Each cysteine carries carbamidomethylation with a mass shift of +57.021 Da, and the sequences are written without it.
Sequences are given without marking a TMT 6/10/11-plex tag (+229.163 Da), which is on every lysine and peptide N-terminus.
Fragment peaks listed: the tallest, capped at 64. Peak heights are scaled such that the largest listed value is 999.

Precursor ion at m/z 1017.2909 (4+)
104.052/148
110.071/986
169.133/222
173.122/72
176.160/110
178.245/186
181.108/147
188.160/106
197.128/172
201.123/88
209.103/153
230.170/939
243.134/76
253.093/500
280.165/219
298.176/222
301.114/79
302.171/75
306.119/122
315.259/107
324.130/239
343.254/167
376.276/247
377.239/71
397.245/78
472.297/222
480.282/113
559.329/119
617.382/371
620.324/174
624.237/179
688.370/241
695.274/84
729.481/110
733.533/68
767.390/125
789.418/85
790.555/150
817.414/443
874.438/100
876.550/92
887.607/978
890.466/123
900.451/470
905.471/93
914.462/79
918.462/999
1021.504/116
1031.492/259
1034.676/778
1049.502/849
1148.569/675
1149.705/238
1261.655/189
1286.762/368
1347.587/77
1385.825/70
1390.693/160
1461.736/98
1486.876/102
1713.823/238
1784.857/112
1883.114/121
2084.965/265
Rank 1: LESEETMVLEAHDAQGDVPVTVTVHDFPGKK, 0.99
Modified residues: only the fixed ones; Calculated monoisotopic mass: 4065.1337 Da; Mass error: +0.2 ppm; Matched intensity: 86%; Backbone bonds with an ion: 24 of 30; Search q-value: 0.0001; Protein match: Complement C3 (C3, P01024); Position in protein: 36-66; Species: Homo sapiens
Fragment annotation: 376.276 (y1), 733.533 (y2), 790.555 (y3), 887.607 (y4), 1034.676 (y5), 1149.705 (y6), 1286.762 (y7), 1385.825 (y8), 1486.876 (y9), 1883.114 (y13), 343.254 (b1), 472.297 (b2), 559.329 (b3), 688.370 (b4), 817.414 (b5), 918.462 (b6), 1049.502 (b7), 1148.569 (b8), 1261.655 (b9), 1390.693 (b10), 1461.736 (b11), 1713.823 (b13), 1784.857 (b14), 2084.965 (b17), 900.451 (b6-H2O), 1031.492 (b7-H2O), 315.259 (a1), 789.418 (a5), 890.466 (a6), 1021.504 (a7), 169.133 (internal VP-CO), 181.108 (internal AH-CO), 197.128 (internal VP), 201.123 (internal VT), 209.103 (internal AH), 243.134 (internal LE), 253.093 (internal HD), 280.165 (internal PVT-H2O), 298.176 (internal PVT), 301.114 (internal QGD), 302.171 (internal TVT), 324.130 (internal AHD), 397.245 (internal VPVT), 104.052 (M immonium), 110.071 (H immonium), 230.170 (intact tag)

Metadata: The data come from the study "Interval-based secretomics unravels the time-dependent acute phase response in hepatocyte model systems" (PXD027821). Origin (species): Homo sapiens. Sample details: material: secretome (cell culture supernatant). Protein digestion was performed with trypsin. The peptides were measured on Q Exactive.